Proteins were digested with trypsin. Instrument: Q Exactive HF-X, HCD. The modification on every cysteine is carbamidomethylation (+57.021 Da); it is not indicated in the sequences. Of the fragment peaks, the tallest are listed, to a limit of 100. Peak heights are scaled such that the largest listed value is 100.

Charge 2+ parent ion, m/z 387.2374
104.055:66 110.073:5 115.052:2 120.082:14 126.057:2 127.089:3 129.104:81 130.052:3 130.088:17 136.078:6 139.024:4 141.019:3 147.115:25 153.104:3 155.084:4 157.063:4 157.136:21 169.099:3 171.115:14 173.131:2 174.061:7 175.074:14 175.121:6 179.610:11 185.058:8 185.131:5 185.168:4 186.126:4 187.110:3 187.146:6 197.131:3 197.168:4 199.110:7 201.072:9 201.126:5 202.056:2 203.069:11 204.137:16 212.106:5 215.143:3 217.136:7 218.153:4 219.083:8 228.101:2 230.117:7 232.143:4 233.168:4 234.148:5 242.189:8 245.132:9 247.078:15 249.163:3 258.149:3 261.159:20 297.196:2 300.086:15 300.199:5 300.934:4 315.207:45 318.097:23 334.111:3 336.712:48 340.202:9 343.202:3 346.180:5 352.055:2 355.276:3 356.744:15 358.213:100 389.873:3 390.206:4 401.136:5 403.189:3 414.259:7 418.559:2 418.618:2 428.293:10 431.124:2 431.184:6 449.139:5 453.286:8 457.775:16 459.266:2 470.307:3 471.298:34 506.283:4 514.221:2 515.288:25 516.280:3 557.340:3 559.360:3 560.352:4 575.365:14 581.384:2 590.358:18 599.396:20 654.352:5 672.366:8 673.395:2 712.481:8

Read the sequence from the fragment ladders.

The precursor is at m/z 387.2374, its charge is 2+, and its neutral mass is 772.460 Da.

y series from the C-terminal end, starting value H2O + H+ (19.018):
y1 147.115: +128.097 = K
y2 218.153: +71.038 = A
y3 315.207: +97.054 = P
y4 428.293: +113.086 = L/I
y5 575.365: +147.072 = F
Going from the last y ion to the whole peptide (MH+): 198.10 = a gap that may be P + T (this step gives no order)

The b ions, taken from the N-terminus, build up from a proton (1.007):
b2 199.110: +198.103 = a gap that may be P + T (this step gives no order)
b3 346.180: +147.070 = F
b4 459.266: +113.086 = L/I
Taking water and the last b ion from MH+ leaves 296.19 = an unresolved gap

So far the sequence reads [198.103]FLPAK, with masses in place of the unread parts. Any L could be I.

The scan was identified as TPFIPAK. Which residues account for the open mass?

198.103 = TP (calculated 198.100)
Peptide mass: 772.448 Da (calculated).

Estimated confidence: secure
Peaks accounted for: 147.115 y1, 218.153 y2, 315.207 y3, 428.293 y4, 575.365 y5, 336.712 y6++, 199.110 b2, 346.180 b3, 459.266 b4, 129.104 y1-H2O, 130.088 y1-NH3, 201.126 y2-NH3, 297.196 y3-H2O, 171.115 a2, 120.082 imm F
Probably co-isolated: MDSDLKLPGGK (3+, m/z 387.54): 204.137 y2, 247.078 b2, 261.159 y3, 334.111 b3, 358.213 y4, 449.139 b4, 471.298 y5, 599.396 y6, 712.481 y7